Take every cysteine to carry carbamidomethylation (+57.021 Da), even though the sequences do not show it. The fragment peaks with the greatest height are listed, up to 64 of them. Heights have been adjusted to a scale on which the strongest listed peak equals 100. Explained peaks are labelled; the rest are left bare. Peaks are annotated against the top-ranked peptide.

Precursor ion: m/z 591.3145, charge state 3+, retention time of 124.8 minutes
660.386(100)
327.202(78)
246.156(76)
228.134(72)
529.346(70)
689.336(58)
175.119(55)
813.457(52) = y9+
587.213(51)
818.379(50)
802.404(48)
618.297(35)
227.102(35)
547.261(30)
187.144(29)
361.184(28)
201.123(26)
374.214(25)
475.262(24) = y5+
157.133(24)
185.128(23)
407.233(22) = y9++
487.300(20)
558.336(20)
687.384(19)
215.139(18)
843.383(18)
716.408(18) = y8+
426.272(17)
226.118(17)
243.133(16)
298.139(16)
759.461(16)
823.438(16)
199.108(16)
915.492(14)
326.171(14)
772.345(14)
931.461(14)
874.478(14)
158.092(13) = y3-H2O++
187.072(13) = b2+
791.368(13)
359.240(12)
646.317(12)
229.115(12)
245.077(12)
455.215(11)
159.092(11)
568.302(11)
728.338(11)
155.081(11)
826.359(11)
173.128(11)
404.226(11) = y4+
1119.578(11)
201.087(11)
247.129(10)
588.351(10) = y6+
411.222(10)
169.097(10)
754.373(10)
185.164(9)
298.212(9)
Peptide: ADLDAFAAALPGALAAARS (confidence 0.90); or INVVPEMNDVMGLAIR with an M+1 precursor (confidence 0.05)
Monoisotopic mass: 1770.9264 Da; Precursor mass error: -2.7 ppm; Share of listed intensity explained: 10%; Backbone bonds with an ion: 6 of 18; From protein: Aminotransferase, classes I and II (SPO3027, Q5LP25); Precursor neutral mass: 1770.922 Da; Order taken from the database: A1-D2, L3-L10, G12-A13, A16-S19
Probable co-eluting peptide: SNQELEAAIEAAWDAR, charge 3, m/z 591.95; its peaks: y1+ 175.119, y2+ 246.156, y3+ 361.184, y4+ 547.261, y5+ 618.297, y6+ 689.336, b7+ 772.345, y7+ 818.379, b8+ 843.383, y8+ 931.461

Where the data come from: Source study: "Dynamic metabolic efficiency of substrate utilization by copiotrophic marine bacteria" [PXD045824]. The study covers Alteromonas macleodii and Ruegeria pomeroyi DSS-3. Sample conditions: strain: DSS-3; material: cells; medium: glucose + acetate. Enzymatic digestion was performed using trypsin. Spectra from Orbitrap Fusion.